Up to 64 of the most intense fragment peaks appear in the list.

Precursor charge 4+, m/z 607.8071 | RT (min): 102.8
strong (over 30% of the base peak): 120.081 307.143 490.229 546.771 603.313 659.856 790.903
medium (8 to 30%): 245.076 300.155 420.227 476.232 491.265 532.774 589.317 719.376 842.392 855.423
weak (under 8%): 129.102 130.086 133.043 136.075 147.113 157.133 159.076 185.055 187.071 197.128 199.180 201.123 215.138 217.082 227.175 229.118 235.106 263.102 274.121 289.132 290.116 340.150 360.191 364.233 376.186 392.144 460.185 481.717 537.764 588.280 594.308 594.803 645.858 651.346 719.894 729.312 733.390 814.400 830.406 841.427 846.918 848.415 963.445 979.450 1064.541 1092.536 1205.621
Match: RC(cam)GPNSGLHIIIFDEIDAIC(cam)K
Match confidence: confident, 99%
PTMs: carbamidomethylation on C2 and carbamidomethylation on C20
Formula: C105H170N30O32S2
Protein's organism: Trichoplusia ni
Precursor neutral mass: 2427.199 Da
Residues the ladder does not order: R1-G7, I16-D17
Matched peaks: 490.229 (b9(2+)); 546.771 (b10(2+)); 603.313 (b11(2+)); 307.143 (y2); 659.856 (b12(2+)); 120.081 (Imm-F); 790.903 (b14(2+)); 842.392 (b8); 855.423 (b15(2+)); 719.376 (y6); 491.265 (y4); 420.227 (y3); 245.076 (internal DE); 300.155 (internal IDA); 979.450 (b9); 733.390 (b13(2+)); 133.043 (Imm-C(cam)); 263.102 (internal FD); 147.113 (y1); 1092.536 (b10); 289.132 (y2-H2O); 274.121 (internal IC(cam)); 963.445 (y8); 129.102 (y1-H2O); 848.415 (y7); 290.116 (y2-NH3); 187.071 (internal DA); 130.086 (y1-NH3); 227.175 (internal II); 229.118 (internal ID); 814.400 (a8); 217.082 (internal DE-CO); 159.076 (internal DA-CO); 588.280 (y5-H2O); 199.180 (internal II-CO); 481.717 (b9-NH3(2+)); 729.312 (b7); 830.406 (y7-H2O); 537.764 (b10-H2O(2+)); 392.144 (internal FDE); 1205.621 (b11); 594.803 (b11-NH3(2+)); 846.918 (b15-NH3(2+)); 1064.541 (a10); 460.185 (internal DAIC(cam)); 594.308 (b11-H2O(2+)); 376.186 (internal IFD); 360.191 (y6(2+)); 235.106 (internal FD-CO); 651.346 (b12-NH3(2+)); 201.123 (internal ID-CO); 364.233 (internal LHI)

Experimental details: The sample was taken from Trichoplusia ni. The sample: strain: High Five cells; material: purified recombinant human UBR4/KCMF1/CALM1 complex with copurified insect proteins; extract: HisTrap affinity and size-exclusion purification. Peptides were generated by digestion with trypsin. These are HCD spectra acquired on Orbitrap Exploris 480.